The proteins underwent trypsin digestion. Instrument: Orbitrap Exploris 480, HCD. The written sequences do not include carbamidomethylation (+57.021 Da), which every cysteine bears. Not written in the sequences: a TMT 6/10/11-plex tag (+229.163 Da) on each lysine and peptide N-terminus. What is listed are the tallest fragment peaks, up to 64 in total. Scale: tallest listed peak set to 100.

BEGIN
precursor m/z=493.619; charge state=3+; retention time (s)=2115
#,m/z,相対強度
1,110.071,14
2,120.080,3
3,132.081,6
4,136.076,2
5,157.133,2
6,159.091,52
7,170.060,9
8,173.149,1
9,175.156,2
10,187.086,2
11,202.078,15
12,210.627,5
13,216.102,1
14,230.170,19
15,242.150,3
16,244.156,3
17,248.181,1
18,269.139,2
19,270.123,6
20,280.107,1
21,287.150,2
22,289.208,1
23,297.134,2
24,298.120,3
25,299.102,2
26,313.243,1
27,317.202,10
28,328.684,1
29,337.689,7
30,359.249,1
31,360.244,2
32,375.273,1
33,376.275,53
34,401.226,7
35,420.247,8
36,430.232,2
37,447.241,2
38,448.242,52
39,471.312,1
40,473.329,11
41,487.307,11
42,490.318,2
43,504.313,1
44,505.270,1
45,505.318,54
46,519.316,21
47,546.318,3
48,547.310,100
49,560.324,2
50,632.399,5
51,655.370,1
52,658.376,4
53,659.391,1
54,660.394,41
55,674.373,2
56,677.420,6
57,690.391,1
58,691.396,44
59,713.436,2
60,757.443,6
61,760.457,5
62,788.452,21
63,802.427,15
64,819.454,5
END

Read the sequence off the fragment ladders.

Precursor m/z = 493.619, charge = 3+, neutral mass = 1477.835 Da.

y-ion series, C-terminus onward, starting at 19.018 (water plus a proton):
y1 376.275: +357.257 = K(+229.16)
y2 505.318: +129.043 = E
y3 691.396: +186.078 = W
y4 819.454: +128.058 = Q
Remaining mass between the last y ion and MH+: 659.39 = a gap that this step does not resolve

b series | from N-terminus | start H+ (1.007):
b1 317.202: +316.195 = S with the terminal +229.16
b2 448.242: +131.040 = M
b3 547.310: +99.068 = V
b4 660.394: +113.084 = L/I
b5 788.452: +128.058 = Q
The gap from the last b ion to the whole peptide (MH+, less water) is 672.38, which corresponds to a gap that this step does not resolve

Calculated mass 1477.837 Da; matched peptide SMVLQWEK. These steps cannot tell L from I.

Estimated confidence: very high
Matched peaks: 376.275 = y1+; 505.318 = y2+; 691.396 = y3+; 819.454 = y4+; 317.202 = b1+; 448.242 = b2+; 547.310 = b3+; 660.394 = b4+; 788.452 = b5+; 359.249 = y1-NH3+; 487.307 = y2-H2O+; 244.156 = y2-H2O++; 674.373 = y3-NH3+; 337.689 = y3-NH3++; 802.427 = y4-NH3+; 401.226 = y4-H2O++; 430.232 = b2-H2O+; 289.208 = a1+; 420.247 = a2+; 519.316 = a3+; 632.399 = a4+; 760.457 = a5+; 242.150 = LQ internal; 159.091 = imm. W; 230.170 = cleaved tag